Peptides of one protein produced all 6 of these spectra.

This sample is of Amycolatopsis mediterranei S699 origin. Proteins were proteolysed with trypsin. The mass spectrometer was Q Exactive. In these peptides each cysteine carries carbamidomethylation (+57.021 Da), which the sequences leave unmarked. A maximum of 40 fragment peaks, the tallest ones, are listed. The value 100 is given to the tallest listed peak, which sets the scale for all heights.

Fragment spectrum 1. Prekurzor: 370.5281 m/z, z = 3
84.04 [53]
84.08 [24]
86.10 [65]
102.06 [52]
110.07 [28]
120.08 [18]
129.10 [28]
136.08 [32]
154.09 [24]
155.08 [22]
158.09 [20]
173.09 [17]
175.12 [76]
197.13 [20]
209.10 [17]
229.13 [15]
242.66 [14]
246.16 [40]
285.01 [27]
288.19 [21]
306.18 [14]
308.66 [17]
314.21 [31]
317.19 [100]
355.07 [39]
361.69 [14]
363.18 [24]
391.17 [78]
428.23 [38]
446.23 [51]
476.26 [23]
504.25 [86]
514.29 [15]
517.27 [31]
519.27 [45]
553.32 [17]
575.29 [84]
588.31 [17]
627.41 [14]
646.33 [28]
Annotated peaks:
* 175.12 = y1
* 246.16 = y2
* 317.19 = y3
* 446.23 = y4
* 517.27 = y5
* 588.31 = y6
* 158.09 = y1-17
* 229.13 = y2-17
* 428.23 = y4-18
* 391.17 = b4-18
* 504.25 = b5-18
* 575.29 = b6-18
* 646.33 = b7-18
* 102.06 = a1
* 173.09 = a2
* 209.10 = internal AH
* 84.04 = imm. E-18
* 86.10 = imm. L/I
* 110.07 = imm. H
Best match: EAAHLAAEAAR (prob. 99%)

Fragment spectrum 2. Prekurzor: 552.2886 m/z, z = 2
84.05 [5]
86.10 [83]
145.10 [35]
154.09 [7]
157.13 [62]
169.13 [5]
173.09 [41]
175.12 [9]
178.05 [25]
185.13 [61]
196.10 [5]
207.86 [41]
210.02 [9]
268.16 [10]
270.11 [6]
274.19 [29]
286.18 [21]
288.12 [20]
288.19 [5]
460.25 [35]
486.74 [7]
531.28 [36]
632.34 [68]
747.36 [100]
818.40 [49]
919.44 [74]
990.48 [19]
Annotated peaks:
* 175.12 = y1
* 274.19 = y2
* 460.25 = y4
* 531.28 = y5
* 632.34 = y6
* 747.36 = y7
* 818.40 = y8
* 919.44 = y9
* 990.48 = y10
* 185.13 = b2
* 286.18 = b3
* 486.74 = y10-18^2
* 268.16 = b3-18
* 157.13 = a2
* 145.10 = internal AT-28
* 173.09 = internal AT
* 270.11 = internal TAD-18
* 288.12 = internal TAD
* 84.05 = imm. E-18
* 86.10 = imm. L/I
Best match: LATADTAGEVR (prob. 99%)

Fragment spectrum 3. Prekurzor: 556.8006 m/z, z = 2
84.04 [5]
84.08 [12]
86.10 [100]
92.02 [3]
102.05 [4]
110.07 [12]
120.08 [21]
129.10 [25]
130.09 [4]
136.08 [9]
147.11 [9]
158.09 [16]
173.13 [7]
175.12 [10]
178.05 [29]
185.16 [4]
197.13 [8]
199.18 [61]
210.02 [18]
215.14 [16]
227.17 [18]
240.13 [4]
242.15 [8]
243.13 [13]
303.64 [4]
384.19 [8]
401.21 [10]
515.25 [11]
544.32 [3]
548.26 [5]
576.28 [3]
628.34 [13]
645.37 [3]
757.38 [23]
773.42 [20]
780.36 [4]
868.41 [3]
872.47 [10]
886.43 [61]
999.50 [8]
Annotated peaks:
* 175.12 = y1
* 401.21 = y3
* 515.25 = y4
* 628.34 = y5
* 757.38 = y6
* 886.43 = y7
* 227.17 = b2
* 384.19 = y3-17
* 868.41 = y7-18
* 199.18 = a2
* 215.14 = internal IE-28
* 243.13 = internal IE
* 84.04 = imm. E-18
* 86.10 = imm. L/I
* 102.05 = imm. E
Best match: IIEEINPER (prob. 99%)

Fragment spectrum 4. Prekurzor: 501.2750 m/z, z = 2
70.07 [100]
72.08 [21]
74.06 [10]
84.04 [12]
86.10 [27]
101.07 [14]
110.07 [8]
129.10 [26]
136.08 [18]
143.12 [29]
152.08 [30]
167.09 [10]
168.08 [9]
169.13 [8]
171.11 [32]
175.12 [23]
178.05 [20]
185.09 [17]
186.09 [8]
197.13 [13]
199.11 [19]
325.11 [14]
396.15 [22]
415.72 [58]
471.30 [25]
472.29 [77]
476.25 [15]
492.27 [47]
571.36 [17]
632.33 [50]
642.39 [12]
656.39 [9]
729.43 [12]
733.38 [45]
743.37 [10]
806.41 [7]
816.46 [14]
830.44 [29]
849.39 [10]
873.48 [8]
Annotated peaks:
* 175.12 = y1
* 472.29 = y4
* 571.36 = y5
* 642.39 = y6
* 729.43 = y7
* 816.46 = y8
* 873.48 = y9
* 186.09 = b2
* 168.08 = b2-18
* 101.07 = a1
* 492.27 = precursor-18^2
* 169.13 = internal VP-28
* 197.13 = internal VP
* 70.07 = imm. P
* 72.08 = imm. V
* 84.04 = imm. Q-17
* 86.10 = imm. L/I
Best match: QGSSAVPLSR (prob. 99%)
Further peaks fit a co-eluting peptide: AVPTGVEATR, charge 2, m/z 500.77; its peaks: b2 171.11, y4 476.25, y6 632.33, y7 733.38, y8 830.44

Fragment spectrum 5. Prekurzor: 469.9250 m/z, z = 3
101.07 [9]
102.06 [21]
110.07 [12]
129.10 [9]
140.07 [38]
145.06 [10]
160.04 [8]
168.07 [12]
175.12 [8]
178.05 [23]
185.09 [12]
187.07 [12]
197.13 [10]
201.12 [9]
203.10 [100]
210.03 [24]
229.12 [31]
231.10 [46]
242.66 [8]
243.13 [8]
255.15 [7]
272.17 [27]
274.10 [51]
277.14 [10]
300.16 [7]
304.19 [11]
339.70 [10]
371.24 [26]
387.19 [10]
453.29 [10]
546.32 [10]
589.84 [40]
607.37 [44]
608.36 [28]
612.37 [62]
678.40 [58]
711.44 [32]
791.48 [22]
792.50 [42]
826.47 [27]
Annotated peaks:
* 175.12 = y1
* 272.17 = y2
* 371.24 = y3
* 607.37 = y5
* 304.19 = y5^2
* 678.40 = y6
* 339.70 = y6^2
* 791.48 = y7
* 231.10 = b2
* 255.15 = y2-17
* 203.10 = a2
* 274.10 = internal ESG
* 300.16 = internal GEL
* 387.19 = internal SGEL
* 102.06 = imm. E
* 110.07 = imm. H
Best match: TESGELIAHVVPR (prob. 99%)

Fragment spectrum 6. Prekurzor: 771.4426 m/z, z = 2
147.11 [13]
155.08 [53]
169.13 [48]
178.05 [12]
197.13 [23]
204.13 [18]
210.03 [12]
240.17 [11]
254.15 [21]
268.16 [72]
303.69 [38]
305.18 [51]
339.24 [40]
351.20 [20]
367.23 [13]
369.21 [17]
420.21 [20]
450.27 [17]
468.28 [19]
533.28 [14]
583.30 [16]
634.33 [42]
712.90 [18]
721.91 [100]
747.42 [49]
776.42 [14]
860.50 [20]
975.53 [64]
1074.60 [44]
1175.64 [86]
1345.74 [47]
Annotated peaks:
* 147.11 = y1
* 204.13 = y2
* 305.18 = y3
* 420.21 = y4
* 533.28 = y5
* 634.33 = y6
* 747.42 = y7
* 860.50 = y8
* 975.53 = y9
* 1074.60 = y10
* 1175.64 = y11
* 1345.74 = y13
* 721.91 = y14^2
* 197.13 = b2
* 254.15 = b3
* 367.23 = b4
* 468.28 = b5
* 712.90 = y14-18^2
* 450.27 = b5-18
* 169.13 = a2
* 339.24 = a4
* 155.08 = internal PG
* 268.16 = internal PGL
* 369.21 = internal PGLT
* 583.30 = internal PGLTVD
Best match: VPGLTVDILTLDTGK (prob. 99%)

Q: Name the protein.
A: Condensation domain-containing protein involved in non-ribosomal peptide synthesis (RAM_31965, A0A9R0P1Z3).

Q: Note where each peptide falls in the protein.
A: IIEEINPER (369-377), VPGLTVDILTLDTGK (402-416), TESGELIAHVVPR (850-862), EAAHLAAEAAR (1041-1051), LATADTAGEVR (1172-1182), QGSSAVPLSR (1227-1236).

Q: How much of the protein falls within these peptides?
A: 5%, that is 69 of 1437 residues.